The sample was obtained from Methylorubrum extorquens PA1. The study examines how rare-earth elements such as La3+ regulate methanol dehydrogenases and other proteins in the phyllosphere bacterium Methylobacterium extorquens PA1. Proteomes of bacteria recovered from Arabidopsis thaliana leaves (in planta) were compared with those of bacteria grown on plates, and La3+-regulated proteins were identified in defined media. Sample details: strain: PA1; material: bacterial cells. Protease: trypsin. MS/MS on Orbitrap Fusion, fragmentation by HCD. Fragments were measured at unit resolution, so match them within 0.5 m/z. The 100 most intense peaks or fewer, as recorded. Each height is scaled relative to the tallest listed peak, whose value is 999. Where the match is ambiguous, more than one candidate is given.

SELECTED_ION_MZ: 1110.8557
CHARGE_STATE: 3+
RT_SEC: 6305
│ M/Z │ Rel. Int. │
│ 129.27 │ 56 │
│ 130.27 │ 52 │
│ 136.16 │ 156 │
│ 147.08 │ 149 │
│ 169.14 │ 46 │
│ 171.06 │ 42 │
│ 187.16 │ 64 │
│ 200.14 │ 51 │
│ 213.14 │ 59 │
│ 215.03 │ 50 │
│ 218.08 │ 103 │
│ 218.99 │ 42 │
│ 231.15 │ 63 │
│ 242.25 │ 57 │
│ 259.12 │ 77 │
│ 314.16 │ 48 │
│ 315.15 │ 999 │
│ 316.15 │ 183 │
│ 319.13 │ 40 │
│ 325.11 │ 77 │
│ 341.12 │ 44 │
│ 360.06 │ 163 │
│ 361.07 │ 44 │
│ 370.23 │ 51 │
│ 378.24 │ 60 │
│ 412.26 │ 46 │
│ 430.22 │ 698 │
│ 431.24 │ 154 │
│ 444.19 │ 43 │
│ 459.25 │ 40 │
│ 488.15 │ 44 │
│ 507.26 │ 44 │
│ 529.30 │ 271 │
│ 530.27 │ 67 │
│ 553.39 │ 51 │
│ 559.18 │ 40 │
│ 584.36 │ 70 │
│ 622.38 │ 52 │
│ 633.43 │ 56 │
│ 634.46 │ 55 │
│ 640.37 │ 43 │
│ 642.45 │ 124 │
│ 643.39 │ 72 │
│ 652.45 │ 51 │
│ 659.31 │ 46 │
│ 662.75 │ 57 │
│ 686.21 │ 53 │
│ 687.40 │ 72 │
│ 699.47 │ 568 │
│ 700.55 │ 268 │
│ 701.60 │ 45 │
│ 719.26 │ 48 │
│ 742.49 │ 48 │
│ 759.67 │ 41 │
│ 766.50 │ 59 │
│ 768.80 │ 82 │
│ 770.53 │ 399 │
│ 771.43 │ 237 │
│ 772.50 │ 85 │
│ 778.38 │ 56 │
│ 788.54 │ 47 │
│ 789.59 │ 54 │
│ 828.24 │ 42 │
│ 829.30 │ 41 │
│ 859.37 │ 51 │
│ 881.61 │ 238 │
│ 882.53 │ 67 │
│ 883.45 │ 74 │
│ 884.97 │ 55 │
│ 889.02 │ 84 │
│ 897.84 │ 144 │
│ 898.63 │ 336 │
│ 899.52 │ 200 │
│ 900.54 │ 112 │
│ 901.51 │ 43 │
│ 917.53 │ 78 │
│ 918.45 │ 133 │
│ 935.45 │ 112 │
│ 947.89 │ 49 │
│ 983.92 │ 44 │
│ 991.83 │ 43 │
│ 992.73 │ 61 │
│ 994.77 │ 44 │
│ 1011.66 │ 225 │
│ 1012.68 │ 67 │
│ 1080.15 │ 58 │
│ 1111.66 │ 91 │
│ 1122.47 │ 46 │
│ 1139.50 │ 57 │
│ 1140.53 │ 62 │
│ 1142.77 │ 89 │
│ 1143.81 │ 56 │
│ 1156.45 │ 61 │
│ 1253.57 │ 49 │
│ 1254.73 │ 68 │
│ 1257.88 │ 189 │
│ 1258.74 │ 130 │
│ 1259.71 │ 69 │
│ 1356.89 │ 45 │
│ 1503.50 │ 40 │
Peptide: ITDNGGETFGFNAQTEEYVDMIQAGIVDPAK
Conf.: very high
Modifications: none; Monoisotopic mass: 3329.5398 Da; Cleavages seen: 19 of 30; Precursor neutral mass: 3329.545 Da; Order not fixed by the main ion series: I1-N4, G5-E7, G10-F11, A13-Y18
Ions assigned: 136.16 is Imm-Y; 147.08 is y1+; 187.16 is a2+; 200.14 is y2-H2O+; 218.08 is y2+; 315.15 is y3+; 412.26 is y4-H2O+; 430.22 is y4+; 431.24 is y4+ 13C; 444.19 is b4+; 529.30 is y5+; 530.27 is y5+ 13C; 642.45 is y6+; 687.40 is b7+; 699.47 is y7+; 700.55 is y7+ 13C; 768.80 is b15-H2O++ or b15-NH3++; 770.53 is y8+; 771.43 is y8+ 13C; 788.54 is b8+; 881.61 is y9-NH3+; 882.53 is y9-NH3+ 13C; 898.63 is y9+; 899.52 is y9+ 13C; 917.53 is b9-H2O+; 918.45 is b9-NH3+; 935.45 is b9+; 1011.66 is y10+; 1012.68 is y10+ 13C; 1122.47 is b11-NH3+; 1139.50 is b11+; 1142.77 is y11+; 1143.81 is y11+ 13C; 1253.57 is b12+; 1257.88 is y12+; 1258.74 is y12+ 13C; 1356.89 is y13+